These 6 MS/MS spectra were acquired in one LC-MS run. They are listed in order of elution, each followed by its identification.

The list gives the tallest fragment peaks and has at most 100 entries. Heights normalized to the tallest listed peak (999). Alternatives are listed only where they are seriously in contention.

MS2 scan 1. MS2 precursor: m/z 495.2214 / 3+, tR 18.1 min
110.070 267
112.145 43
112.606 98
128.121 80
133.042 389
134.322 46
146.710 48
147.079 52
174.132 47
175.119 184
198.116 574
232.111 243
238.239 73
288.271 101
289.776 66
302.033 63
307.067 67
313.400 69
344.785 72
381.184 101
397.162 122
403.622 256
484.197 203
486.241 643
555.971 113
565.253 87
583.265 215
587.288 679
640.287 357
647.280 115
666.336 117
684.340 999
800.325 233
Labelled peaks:
  175.119 y1 +R
  486.241 y4 +SSH
  587.288 y5 +T
  684.340 y6 +P
  397.162 b3 +C[+57.0215]VH
  484.197 b4 +S
  583.265 b5 +V
  640.287 b6 +G
  800.325 b7 +C[+57.0215]
  666.336 y6-H2O
  565.253 b5-H2O
  133.042 a1
  232.111 a2
  381.184 internal HSVG
  110.070 H immonium
Likeliest peptide: C[+57.0215]VHSVGC[+57.0215]PTSSHR 99%

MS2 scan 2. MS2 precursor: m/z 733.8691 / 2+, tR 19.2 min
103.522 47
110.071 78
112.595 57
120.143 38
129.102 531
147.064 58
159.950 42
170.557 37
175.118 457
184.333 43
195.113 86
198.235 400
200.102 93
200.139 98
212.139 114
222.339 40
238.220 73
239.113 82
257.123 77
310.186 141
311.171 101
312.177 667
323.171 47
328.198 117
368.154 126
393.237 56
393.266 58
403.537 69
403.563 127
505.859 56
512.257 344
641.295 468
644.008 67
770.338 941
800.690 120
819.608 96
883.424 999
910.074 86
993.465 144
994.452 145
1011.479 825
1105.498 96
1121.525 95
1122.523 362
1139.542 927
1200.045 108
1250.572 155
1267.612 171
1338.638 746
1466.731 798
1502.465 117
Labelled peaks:
  175.118 y1 +R
  312.177 y2 +H
  512.257 y4 +AE
  641.295 y5 +E
  770.338 y6 +E
  883.424 y7 +I
  1011.479 y8 +Q
  1139.542 y9 +Q
  1267.612 y10 +Q
  1338.638 y11 +A
  200.139 b2 +KA
  328.198 b3 +Q
  993.465 y8-H2O
  994.452 y8-NH3
  1121.525 y9-H2O
  1122.523 y9-NH3
  1250.572 y10-NH3
  310.186 b3-H2O
  311.171 b3-NH3
  1466.731 precursor
  200.102 internal AQ
  257.123 internal QQ
  110.071 H immonium
Likeliest peptide: KAQQQIEEAEHR 99%

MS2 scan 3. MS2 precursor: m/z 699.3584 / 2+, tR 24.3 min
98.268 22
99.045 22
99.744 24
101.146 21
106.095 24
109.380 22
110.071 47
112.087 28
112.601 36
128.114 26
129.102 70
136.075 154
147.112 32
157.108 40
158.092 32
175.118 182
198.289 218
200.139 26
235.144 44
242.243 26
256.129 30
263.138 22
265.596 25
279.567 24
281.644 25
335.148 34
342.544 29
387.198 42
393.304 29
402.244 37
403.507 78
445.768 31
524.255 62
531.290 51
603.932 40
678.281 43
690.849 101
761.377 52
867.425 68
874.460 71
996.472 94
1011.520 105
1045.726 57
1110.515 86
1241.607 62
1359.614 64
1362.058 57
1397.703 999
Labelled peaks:
  175.118 y1 +R
  402.244 y3 +NL
  531.290 y4 +E
  761.377 y6 +TE
  874.460 y7 +L
  1011.520 y8 +H
  1241.607 y10 +TE
  387.198 b3 +RTE
  524.255 b4 +H
  867.425 b7 +LTE
  996.472 b8 +E
  1110.515 b9 +N
  157.108 y1-H2O
  158.092 y1-NH3
  690.849 precursor-NH3++
  1397.703 precursor
  110.071 H immonium
  112.087 R-NH3 immonium
Likeliest peptide: RTEHLTEENLR 99%

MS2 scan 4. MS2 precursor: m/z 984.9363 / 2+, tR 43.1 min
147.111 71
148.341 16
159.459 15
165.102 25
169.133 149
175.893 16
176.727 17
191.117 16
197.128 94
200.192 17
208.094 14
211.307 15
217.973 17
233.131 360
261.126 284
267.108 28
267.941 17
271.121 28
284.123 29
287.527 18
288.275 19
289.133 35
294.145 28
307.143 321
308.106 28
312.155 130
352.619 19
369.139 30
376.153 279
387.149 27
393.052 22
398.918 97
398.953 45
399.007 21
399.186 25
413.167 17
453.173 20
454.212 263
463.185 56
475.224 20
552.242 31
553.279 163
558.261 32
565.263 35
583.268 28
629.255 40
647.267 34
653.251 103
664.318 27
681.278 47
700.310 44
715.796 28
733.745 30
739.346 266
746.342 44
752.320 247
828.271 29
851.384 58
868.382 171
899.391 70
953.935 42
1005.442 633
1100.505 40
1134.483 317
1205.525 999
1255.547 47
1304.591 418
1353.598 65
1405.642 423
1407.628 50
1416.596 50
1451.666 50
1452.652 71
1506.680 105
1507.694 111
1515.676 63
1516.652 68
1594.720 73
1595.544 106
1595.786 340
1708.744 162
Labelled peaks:
  147.111 y1 +K
  307.143 y2 +C[+57.0215]
  454.212 y3 +F
  553.279 y4 +V
  739.346 y6 +GE
  868.382 y7 +E
  1005.442 y8 +H
  1134.483 y9 +E
  1205.525 y10 +A
  1304.591 y11 +V
  1405.642 y12 +T
  1506.680 y13 +T
  1708.744 y15 +DS
  261.126 b2 +M[+15.9949]L
  376.153 b3 +D
  463.185 b4 +S
  1416.596 b13
  1515.676 b14 +V
  289.133 y2-H2O
  664.318 y5-H2O
  197.128 b2-CH4SO
  312.155 b3-CH4SO
  399.186 b4-CH4SO
  647.267 b6-H2O
  746.342 b7-H2O
  1451.666 b14-CH4SO
  233.131 a2
  267.108 internal EH
  308.106 internal FC[+57.0215]
  453.173 internal EHEG
  1507.694 y13 M+1
Likeliest peptide: M[+15.9949]LDSTTVAEHEGEVFC[+57.0215]K 99%

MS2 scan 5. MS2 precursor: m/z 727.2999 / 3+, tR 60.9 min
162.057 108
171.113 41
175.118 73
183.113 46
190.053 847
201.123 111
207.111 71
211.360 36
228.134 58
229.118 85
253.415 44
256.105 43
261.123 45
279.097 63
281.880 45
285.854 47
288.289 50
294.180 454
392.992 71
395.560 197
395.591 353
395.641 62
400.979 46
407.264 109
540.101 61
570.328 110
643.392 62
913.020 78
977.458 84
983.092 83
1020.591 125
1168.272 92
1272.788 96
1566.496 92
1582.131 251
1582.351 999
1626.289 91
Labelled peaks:
  294.180 y2 +FK
  407.264 y3 +L
  570.328 y4 +Y
  977.458 y7 +EYD
  190.053 b1 +[+42.0106]-M[+15.9949]
  162.057 a1
Likeliest peptide: [+42.0106]-M[+15.9949]YGGSM[+15.9949]SGKDDEYDYLFK 90%

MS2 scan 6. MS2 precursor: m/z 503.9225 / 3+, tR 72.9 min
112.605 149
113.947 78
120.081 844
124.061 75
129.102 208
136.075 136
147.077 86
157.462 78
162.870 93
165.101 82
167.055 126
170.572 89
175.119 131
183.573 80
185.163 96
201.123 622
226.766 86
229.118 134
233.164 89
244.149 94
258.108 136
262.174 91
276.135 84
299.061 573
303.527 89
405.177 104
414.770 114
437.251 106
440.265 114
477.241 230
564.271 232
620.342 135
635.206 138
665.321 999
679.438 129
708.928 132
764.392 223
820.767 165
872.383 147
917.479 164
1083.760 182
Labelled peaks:
  175.119 y1 +R
  477.241 y4 +STN
  564.271 y5 +S
  665.321 y6 +T
  764.392 y7 +V
  229.118 b2 +DL
  201.123 a2
  258.108 internal QE
  276.135 internal FQ
  405.177 internal FQE
  120.081 F immonium
Likeliest peptide: DLFQELVTSSTNR 99%

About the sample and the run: The material is from Schistosoma mansoni. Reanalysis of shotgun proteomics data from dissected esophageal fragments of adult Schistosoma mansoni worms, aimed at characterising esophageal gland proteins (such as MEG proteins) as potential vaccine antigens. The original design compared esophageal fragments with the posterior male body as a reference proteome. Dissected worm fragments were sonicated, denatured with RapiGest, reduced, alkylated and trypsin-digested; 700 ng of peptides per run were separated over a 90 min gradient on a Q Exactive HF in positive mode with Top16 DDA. Conditions of this sample: material: esophageal fragment of adult worm; time: adult, 45 days after mouse infection. Peptides were generated by digestion with trypsin. Mass spectrometer used: Q Exactive HF.